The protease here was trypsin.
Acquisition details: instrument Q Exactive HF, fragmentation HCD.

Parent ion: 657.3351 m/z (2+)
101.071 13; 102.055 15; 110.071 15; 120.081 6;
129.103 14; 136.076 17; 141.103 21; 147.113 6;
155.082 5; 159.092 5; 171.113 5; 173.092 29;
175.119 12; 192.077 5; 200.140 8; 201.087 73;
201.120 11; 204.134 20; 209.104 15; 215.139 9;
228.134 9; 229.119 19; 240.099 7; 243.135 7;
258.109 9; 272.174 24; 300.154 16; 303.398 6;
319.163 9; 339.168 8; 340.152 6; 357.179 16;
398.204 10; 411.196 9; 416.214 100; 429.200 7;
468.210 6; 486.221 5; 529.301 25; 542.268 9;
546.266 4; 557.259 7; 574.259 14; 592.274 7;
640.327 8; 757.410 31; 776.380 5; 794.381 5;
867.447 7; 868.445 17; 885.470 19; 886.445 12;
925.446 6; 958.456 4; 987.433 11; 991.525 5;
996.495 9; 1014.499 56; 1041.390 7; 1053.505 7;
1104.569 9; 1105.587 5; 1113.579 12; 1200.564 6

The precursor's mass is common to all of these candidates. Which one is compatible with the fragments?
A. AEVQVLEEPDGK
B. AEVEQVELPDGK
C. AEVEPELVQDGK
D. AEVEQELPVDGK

Answer: B, AEVEQVELPDGK.

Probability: 99%
Peak annotations: 101.071 (Imm-Q), 102.055 (Imm-E), 129.103 (y1-18), 147.113 (y1), 173.092 (a2), 200.140 (internal-QV-28), 201.087 (b2), 204.134 (y2), 215.139 (internal-EL-28), 228.134 (internal-QV), 229.119 (internal-EV), 240.099 (internal-EQ-18), 243.135 (internal-EL), 258.109 (internal-EQ), 300.154 (b3), 319.163 (y3), 339.168 (internal-VEQ-18), 357.179 (internal-VEQ), 398.204 (y4-18), 416.214 (y4), 429.200 (b4), 486.221 (internal-EVEQ), 529.301 (y5), 557.259 (b5), 640.327 (y6-18), 757.410 (y7), 867.447 (y8-18), 868.445 (y8-17), 885.470 (y8), 996.495 (y9-18), 1014.499 (y9), 1113.579 (y10)